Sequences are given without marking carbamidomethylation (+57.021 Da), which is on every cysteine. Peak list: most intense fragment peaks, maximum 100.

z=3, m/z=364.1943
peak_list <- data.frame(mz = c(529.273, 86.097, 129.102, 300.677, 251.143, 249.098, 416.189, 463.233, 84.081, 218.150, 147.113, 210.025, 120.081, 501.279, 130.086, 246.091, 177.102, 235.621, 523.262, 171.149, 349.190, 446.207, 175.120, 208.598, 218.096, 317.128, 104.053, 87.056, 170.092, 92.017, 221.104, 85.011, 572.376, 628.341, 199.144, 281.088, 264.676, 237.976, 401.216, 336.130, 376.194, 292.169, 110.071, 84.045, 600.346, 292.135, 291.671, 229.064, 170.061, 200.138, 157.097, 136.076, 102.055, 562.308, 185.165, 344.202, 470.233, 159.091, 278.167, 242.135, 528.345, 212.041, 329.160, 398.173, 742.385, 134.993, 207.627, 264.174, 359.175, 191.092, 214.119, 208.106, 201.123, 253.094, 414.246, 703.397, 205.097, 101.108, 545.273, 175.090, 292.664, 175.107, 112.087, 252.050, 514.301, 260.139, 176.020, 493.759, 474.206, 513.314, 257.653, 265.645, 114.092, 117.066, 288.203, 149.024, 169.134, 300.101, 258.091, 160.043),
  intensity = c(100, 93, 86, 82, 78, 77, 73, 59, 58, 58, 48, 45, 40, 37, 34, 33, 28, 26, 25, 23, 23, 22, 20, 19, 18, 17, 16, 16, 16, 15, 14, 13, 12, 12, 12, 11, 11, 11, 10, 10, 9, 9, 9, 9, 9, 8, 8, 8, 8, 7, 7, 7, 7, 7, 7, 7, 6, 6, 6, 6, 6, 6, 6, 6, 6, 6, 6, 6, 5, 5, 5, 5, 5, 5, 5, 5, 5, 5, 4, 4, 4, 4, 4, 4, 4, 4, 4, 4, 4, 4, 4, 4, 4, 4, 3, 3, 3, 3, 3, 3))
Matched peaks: 147.113: y1 | 218.150: y2 | 349.190: y3 | 463.233: y4 | 416.189: b4 | 208.598: b4^2 | 529.273: b5 | 628.341: b6 | 742.385: b7 | 129.102: y1-18 | 130.086: y1-17 | 200.138: y2-18 | 201.123: y2-17 | 446.207: y4-17 | 545.273: y5-17 | 493.759: y9-17^2 | 117.066: a2 | 501.279: a5 | 600.346: a6 | 317.128: int(NMA) | 84.081: K-17 immonium | 86.097: L/I immonium | 87.056: N immonium | 101.108: K immonium | 104.053: M immonium | 112.087: R-17 immonium
Likeliest peptide: SGRDLVNMAK, 0.99
PTMs: none
Theoretical neutral mass: 1089.5601 Da
Mass error: +0.9 ppm
Observed mass: 1089.561 Da
Order taken from the database: S1-D4

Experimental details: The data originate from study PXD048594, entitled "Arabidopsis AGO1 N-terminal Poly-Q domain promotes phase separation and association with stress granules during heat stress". Species of origin: Arabidopsis thaliana. Conditions of this sample: material: seedlings, GFP immunoprecipitate. The digest was prepared with trypsin. MS used: Q Exactive Plus.